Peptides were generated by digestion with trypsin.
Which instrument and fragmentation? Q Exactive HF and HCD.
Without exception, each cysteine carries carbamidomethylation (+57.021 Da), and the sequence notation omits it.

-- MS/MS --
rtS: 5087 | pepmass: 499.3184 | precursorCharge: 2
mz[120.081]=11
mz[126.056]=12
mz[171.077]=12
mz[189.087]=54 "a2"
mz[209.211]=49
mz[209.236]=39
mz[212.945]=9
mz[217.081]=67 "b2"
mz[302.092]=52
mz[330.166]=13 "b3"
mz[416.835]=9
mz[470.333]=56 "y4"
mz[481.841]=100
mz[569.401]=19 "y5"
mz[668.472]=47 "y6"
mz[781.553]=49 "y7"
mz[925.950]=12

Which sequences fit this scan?
1. SEIVVPLIK (99%)